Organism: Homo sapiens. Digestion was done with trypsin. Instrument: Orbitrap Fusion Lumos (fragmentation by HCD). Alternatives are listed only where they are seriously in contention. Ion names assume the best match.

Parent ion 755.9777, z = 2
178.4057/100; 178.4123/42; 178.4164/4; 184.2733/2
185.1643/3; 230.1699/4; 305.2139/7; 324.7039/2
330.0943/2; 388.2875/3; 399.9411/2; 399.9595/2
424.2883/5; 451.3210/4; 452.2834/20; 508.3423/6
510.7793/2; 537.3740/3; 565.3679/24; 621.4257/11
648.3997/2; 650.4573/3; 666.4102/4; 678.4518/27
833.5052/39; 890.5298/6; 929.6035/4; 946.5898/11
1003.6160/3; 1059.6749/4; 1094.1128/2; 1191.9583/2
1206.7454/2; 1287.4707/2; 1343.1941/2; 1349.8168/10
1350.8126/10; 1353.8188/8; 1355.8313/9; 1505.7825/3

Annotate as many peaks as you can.
451.32 y1 +K(tmtpro); 508.34 y2 +G; 621.43 y3 +L; 833.51 y5 +PD; 946.59 y6 +L; 1059.67 y7 +I; 452.28 b1 +(tmtpro)-F; 565.37 b2 +I; 678.45 b3 +L; 890.53 b5 +PD; 1003.62 b6 +L; 424.29 a1; 537.37 a2; 650.46 a3; 305.21 cleaved tag

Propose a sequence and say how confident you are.
(tmtpro)-FILPDLGK(tmtpro)
Estimated probability: 99%

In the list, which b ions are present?
b1, b2, b3, b5 and b6.

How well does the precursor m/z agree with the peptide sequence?
Expected m/z 755.9781; deviation -0.5 ppm.

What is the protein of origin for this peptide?
Alpha-1-antiproteinase (SERPINA1, P34955, Bos taurus), residues 274 to 281.

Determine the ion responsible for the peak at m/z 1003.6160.
m/z 1003.6160: b6, the first 6 residues (FILPDL), charge 1+.